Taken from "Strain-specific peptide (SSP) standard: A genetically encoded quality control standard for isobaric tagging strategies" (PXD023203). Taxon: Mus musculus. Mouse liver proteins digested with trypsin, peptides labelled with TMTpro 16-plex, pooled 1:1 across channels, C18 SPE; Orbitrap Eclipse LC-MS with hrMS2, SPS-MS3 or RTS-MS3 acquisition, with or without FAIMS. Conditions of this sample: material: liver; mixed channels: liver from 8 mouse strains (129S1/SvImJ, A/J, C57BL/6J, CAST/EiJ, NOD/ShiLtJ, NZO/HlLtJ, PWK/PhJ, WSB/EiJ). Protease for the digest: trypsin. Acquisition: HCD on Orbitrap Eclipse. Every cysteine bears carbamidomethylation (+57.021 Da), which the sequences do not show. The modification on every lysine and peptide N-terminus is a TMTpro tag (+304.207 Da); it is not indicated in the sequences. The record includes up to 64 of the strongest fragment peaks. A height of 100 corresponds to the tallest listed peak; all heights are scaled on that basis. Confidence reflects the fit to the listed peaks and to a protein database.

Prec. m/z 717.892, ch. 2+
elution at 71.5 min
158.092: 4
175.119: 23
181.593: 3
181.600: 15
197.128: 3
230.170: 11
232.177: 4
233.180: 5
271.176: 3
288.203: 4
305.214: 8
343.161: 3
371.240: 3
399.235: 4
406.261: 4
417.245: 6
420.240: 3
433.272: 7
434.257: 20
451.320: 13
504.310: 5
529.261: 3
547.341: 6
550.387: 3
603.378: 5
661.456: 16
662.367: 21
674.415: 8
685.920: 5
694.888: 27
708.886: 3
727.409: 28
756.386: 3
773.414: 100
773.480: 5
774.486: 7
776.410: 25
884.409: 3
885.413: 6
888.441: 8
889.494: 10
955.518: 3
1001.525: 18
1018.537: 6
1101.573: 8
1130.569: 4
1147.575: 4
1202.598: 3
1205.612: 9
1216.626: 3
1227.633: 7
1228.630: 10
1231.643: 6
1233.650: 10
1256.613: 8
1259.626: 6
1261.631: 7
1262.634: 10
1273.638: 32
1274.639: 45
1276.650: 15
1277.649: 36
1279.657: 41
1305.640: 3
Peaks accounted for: 271.176 y2-NH3 | 288.203 y2 | 305.214 cleaved tag | 399.235 y3-H2O | 417.245 y3 | 433.272 b1 | 529.261 y4-NH3 | 708.886 prec-H2O++ | 889.494 b5 | 1018.537 b6 | 1147.575 b7
Top hit: QLLDDEERI (fairly confident)
Modifications: only the fixed ones | Formula: C55[13C]7H104N14[15N]2O22 | Calculated monoisotopic mass: 1433.7687 Da | Bonds covered: 4 of 8 | Taxon: Mus musculus | Precursor neutral mass: 1433.769 Da | Termini: one end was not made by the enzyme | Order not shown by the fragments: L2-D5, R8-I9